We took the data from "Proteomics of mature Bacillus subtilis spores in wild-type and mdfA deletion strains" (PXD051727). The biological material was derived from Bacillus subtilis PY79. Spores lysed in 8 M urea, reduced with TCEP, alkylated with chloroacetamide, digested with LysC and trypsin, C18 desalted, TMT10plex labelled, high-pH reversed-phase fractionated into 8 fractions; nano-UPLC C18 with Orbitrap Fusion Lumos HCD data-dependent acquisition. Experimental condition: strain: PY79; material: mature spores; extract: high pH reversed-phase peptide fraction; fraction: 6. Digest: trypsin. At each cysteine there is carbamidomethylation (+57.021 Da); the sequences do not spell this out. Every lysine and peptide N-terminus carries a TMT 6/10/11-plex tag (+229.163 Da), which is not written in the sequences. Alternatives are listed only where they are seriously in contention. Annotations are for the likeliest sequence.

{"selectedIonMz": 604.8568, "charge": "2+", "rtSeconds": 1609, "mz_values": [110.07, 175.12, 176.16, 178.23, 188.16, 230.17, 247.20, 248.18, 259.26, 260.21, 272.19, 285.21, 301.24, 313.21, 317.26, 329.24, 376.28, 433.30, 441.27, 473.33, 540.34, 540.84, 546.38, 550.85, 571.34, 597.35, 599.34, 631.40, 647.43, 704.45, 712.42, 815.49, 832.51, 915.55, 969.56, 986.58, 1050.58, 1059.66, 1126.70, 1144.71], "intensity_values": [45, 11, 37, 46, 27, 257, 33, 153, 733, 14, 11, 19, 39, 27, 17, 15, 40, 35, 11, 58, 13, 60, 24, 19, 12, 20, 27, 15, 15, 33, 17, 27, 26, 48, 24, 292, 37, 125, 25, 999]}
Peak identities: 376.28 [y1 +K], 433.30 [y2 +G], 546.38 [y3 +L], 647.43 [y4 +T], 704.45 [y5 +G], 832.51 [y6 +Q], 815.49 [y6-17], 441.27 [b2-64], 599.34 [b4-64], 712.42 [b5-64], 230.17 [cleaved tag]
Best hit: M(+15.99)QGTLGK (prob. 90%)
Modifications: oxidation on M1
Elemental formula: C46[13C]8H95N11[15N]2O15S
Theoretical neutral mass: 1207.7000 Da
Precursor error: -0.8 ppm
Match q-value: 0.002
Measured neutral mass: 1207.699 Da
Order not shown by the fragments: none